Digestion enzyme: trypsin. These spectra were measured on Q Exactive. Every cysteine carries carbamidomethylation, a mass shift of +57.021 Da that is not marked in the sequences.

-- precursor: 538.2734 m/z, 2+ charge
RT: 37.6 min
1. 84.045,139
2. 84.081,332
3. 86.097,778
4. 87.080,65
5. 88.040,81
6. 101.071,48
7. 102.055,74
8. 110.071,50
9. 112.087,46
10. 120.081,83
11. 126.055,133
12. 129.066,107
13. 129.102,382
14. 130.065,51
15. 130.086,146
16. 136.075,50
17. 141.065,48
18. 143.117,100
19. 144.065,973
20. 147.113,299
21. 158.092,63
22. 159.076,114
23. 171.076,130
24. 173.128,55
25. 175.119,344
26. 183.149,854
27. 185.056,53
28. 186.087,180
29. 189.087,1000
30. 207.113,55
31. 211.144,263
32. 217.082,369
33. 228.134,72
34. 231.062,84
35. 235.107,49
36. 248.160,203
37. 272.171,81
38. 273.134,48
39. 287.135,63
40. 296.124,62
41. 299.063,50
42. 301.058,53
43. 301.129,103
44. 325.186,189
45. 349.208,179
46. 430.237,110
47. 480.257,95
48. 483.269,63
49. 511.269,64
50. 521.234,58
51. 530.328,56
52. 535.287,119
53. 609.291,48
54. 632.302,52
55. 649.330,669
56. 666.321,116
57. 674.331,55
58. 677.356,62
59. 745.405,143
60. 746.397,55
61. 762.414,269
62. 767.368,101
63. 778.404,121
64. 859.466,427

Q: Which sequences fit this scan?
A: DTPINWTTK [99%]

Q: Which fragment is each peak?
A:
a2	189.09
internal PI-CO	183.15
immonium L/I	86.10
y5	649.33
y7	859.47
y1-H2O	129.10
b2	217.08
immonium K-NH3	84.08
y1	147.11
y6	762.41
internal PI	211.14
y2	248.16
internal PIN	325.19
y3	349.21
y1-NH3	130.09
y4	535.29
y7++	430.24
internal NW	301.13
a1	88.04
internal IN	228.13
internal PINW	511.27
b3-H2O	296.12
y5-NH3	632.30
internal NW-CO	273.13

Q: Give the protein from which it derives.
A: Probable L,D-transpeptidase YbiS (ybiS, P0AAY0), residues 133 to 141.

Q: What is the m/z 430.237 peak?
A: The ion at m/z 430.237 is y7++, corresponding to the last 7 residues (PINWTTK), charge 2+.

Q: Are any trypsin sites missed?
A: No, none.